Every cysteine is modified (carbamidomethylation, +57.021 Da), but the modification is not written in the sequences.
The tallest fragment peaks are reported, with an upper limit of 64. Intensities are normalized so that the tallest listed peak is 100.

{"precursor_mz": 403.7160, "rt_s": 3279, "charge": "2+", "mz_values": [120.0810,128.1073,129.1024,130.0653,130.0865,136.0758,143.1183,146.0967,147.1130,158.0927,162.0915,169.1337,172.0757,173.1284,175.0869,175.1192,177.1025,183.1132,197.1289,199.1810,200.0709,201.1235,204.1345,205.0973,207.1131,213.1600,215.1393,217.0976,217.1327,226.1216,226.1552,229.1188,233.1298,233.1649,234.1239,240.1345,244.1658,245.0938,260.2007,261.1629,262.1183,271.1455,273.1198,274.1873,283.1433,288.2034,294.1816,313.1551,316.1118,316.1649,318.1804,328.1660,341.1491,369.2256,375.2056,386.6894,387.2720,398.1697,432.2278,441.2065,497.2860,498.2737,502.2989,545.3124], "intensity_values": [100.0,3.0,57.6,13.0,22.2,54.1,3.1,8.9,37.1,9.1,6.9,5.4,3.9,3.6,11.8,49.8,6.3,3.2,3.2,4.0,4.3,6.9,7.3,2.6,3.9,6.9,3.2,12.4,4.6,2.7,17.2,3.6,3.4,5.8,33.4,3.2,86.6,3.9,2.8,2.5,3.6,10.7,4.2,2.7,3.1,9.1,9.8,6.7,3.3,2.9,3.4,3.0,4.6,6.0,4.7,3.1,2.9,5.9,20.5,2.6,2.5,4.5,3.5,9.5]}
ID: NFLGMPK
Reliability: 95%
Error: +2.2 ppm
Intensity explained: 53%
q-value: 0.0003
From protein: DUF2141 domain-containing protein (TDE_1661, Q73M49)
Position in protein: 100-106
Protein's organism: Treponema denticola
Stretches of unproven order: N1-F2
Assignments: 147.11 y1, 244.17 y2, 545.31 y5, 262.12 b2, 375.21 b3, 432.23 b4, 129.10 y1-H2O, 130.09 y1-NH3, 226.16 y2-H2O, 245.09 b2-NH3, 234.12 a2, 318.18 internal FLG, 120.08 F immonium

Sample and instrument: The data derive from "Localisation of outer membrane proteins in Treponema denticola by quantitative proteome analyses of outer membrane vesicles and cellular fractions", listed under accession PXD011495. The sample derives from Treponema denticola ATCC 35405. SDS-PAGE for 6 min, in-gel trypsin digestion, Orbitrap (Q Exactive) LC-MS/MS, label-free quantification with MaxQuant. Sample details: strain: ATCC 35405. The enzyme used for digestion was trypsin. Acquisition: HCD on Q Exactive.